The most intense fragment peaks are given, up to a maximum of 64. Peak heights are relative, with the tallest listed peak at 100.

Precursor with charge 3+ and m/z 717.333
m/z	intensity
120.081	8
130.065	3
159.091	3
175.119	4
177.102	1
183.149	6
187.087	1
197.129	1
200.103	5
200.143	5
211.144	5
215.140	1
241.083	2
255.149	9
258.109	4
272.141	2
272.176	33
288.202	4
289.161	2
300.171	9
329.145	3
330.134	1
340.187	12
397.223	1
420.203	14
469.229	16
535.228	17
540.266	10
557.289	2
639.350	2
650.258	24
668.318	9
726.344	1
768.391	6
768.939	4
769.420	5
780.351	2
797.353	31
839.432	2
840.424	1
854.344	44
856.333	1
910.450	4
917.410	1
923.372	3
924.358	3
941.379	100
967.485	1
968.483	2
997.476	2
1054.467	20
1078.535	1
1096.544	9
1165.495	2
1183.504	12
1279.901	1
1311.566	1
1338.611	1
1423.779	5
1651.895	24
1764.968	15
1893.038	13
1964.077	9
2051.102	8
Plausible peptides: {"WLPLEEAQEISGFDDMNR": 0.99}
Chemical formula: C94H140N24O32S
Protein: Bis(5'-nucleosyl)-tetraphosphatase [asymmetrical] (LOC113505248, A0A7E5WSA8)
Protein positions: 111-128
Stretches of unproven order: W1-L2, L4-E5, G12-F13
Assigned peaks: 120.081 (F immonium) | 159.091 (W immonium) | 175.119 (y1) | 183.149 (int LP-CO) | 200.103 (int AQ) | 211.144 (int LP) | 258.109 (int QE) | 272.176 (a2) | 289.161 (y2) | 300.171 (b2) | 329.145 (int EAQ) | 340.187 (int PLE) | 397.223 (b3) | 420.203 (y3) | 469.229 (int PLEE) | 535.228 (y4) | 540.266 (int PLEEA) | 639.350 (b5) | 650.258 (y5) | 768.391 (b6) | 839.432 (b7) | 854.344 (y7) | 917.410 (y16-NH3++) | 923.372 (y8-H2O) | 924.358 (y8-NH3) | 941.379 (y8) | 967.485 (b8) | 1054.467 (y9) | 1078.535 (b9-H2O) | 1096.544 (b9) | 1165.495 (y10-H2O) | 1183.504 (y10) | 1311.566 (y11)

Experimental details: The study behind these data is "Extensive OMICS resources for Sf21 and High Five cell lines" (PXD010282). The study covers Spodoptera frugiperda and Trichoplusia ni. Conditions of this sample: strain: High Five; material: cells; extract: tryptic peptides, high pH reversed-phase prefractionated; method: MaxQuant Andromeda peak list, HCD FTMS. Proteins were digested with trypsin. Note that fragments of known charge are reported as if singly charged.